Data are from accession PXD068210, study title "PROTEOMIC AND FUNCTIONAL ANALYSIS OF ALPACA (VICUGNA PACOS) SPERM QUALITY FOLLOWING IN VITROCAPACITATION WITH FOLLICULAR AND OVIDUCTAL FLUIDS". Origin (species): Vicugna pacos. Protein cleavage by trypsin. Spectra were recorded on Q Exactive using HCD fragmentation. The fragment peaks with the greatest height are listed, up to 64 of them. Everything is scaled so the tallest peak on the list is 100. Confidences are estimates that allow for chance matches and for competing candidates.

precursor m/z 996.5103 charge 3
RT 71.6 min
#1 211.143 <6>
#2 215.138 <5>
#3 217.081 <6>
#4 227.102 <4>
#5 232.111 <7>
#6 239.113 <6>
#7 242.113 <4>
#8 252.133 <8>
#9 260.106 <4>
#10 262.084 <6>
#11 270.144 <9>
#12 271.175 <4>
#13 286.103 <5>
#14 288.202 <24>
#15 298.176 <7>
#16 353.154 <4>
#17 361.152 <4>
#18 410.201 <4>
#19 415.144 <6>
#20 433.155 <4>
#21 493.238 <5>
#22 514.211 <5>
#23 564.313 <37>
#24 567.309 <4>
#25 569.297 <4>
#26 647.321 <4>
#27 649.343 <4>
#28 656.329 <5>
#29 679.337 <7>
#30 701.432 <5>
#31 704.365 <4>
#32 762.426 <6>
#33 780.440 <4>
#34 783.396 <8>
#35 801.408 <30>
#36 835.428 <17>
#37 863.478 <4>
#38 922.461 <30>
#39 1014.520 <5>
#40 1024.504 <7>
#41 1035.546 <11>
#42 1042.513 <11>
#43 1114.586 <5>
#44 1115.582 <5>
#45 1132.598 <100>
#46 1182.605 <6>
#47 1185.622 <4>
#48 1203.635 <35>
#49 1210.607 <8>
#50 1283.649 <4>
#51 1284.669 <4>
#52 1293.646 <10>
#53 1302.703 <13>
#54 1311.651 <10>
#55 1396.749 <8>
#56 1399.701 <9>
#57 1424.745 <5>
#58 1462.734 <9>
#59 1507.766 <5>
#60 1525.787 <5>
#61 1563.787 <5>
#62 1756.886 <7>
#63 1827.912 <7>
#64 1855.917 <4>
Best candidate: ESSEVLRPGSPATLTC[Carbamidomethyl]VAPLSGVDFQ[Deamidated]LR, 98%
Modified residues: carbamidomethylation on C16 and deamidation on Q26; Theoretical neutral mass: 2986.5070 Da; Explained intensity: 88%; Backbone bonds with an ion: 17 of 27; Stretches of unproven order: E1-S2, S3-E4, V5-R7, P8-S10, P11-A12, G22-V23, F25-Q26, L27-R28
Ions assigned: 288.202 = y2; 564.313 = y4; 679.337 = y5; 835.428 = y7; 922.461 = y8; 1035.546 = y9; 1132.598 = y10; 1203.635 = y11; 1302.703 = y12; 1462.734 = y13; 1563.787 = y14; 217.081 = b2; 433.155 = b4; 801.408 = b7; 1042.513 = b10; 1210.607 = b12; 1311.651 = b13; 656.329 = b13^2; 1424.745 = b14; 1525.787 = b15; 1855.917 = b18; 271.175 = y2-17; 1114.586 = y10-18; 1185.622 = y11-18; 286.103 = b3-18; 415.144 = b4-18; 514.211 = b5-18; 783.396 = b7-18; 1024.504 = b10-18; 1293.646 = b13-18; 647.321 = b13-18^2; 704.365 = b14-17^2; 1507.766 = b15-18; 1014.520 = a10; 1182.605 = a12; 1283.649 = a13; 1396.749 = a14; 1827.912 = a18; 211.143 = int(PL); 215.138 = int(TL); 232.111 = int(C[Carbamidomethyl]V-28); 242.113 = int(PGS); 252.133 = int(PAT-18); 260.106 = int(C[Carbamidomethyl]V); 262.084 = int(TC[Carbamidomethyl]); 270.144 = int(PAT); 298.176 = int(PLS); 361.152 = int(TC[Carbamidomethyl]V); 410.201 = int(PGSPA); 1115.582 = y10-18 isotope